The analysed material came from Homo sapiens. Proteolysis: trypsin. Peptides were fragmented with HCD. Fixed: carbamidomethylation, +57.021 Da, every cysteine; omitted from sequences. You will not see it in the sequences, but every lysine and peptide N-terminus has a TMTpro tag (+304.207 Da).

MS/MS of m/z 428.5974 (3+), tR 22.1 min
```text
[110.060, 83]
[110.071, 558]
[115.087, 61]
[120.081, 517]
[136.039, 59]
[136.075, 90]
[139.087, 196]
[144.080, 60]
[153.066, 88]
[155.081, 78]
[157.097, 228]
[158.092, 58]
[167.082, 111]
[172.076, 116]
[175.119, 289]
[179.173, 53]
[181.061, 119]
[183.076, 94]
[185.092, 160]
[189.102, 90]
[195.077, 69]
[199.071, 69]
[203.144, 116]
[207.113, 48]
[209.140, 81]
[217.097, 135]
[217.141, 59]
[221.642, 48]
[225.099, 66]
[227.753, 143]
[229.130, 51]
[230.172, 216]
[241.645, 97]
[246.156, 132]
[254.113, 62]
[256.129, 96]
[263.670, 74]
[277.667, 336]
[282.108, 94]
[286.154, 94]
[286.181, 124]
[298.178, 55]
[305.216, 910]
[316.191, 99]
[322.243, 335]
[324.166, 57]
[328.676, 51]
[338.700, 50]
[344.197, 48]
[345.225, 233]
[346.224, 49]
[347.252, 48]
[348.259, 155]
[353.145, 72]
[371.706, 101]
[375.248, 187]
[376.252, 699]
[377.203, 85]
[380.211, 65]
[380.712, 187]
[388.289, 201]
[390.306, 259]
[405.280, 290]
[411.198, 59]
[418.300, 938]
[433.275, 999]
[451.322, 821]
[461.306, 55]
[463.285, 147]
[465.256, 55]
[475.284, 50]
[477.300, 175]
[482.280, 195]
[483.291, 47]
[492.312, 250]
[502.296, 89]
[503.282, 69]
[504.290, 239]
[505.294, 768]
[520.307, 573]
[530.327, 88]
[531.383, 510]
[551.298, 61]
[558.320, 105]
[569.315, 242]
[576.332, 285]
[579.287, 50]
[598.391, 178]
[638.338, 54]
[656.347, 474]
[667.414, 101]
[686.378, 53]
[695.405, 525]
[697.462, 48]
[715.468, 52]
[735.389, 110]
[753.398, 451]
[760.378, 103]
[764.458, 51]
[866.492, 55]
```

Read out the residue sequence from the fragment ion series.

The precursor ion (m/z 428.5974, charge 3+) has a neutral mass of 1282.770 Da.

y series, reading in from the C-terminus, initial value water plus a proton (19.018):
y1 175.119: +156.101 = R
y2 246.156: +71.037 = A
y3 345.225: +99.069 = V
y4 482.280: +137.055 = H
y5 569.315: +87.035 = S
y6 656.347: +87.032 = S
y7 753.398: +97.051 = P
y8 866.492: +113.094 = L/I
Intact peptide (MH+) less the final y ion: 417.29 = L/I with the terminal +304.21

b ladder from the N-terminus, baseline proton = 1.007:
b1 418.300: +417.293 = L/I with the terminal +304.21
b2 531.383: +113.083 = L/I
b4 715.468: +184.085 = maybe P + S; order not shown

Matched peptide: LLPSSHVAR. Calculated mass: 1282.768 Da. These steps cannot tell L from I.

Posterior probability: 99%
Annotated peaks: imm(H) at 110.071, y1-NH3 at 158.092, y1 at 175.119, y2-NH3 at 229.130, y4++ at 241.645, y2 at 246.156, internal LPS at 298.178, whole tag at 305.216, internal SHV at 324.166, y6++ at 328.676, y3 at 345.225, y7++ at 377.203, a1 at 390.306, internal SSHV at 411.198, b1 at 418.300, y4-NH3 at 465.256, y4 at 482.280, b2 at 531.383, y5-H2O at 551.298, y5 at 569.315, internal PSSHVA at 579.287, y6-H2O at 638.338, y6 at 656.347, b4-H2O at 697.462, b4 at 715.468, y7-H2O at 735.389, y7 at 753.398, y8 at 866.492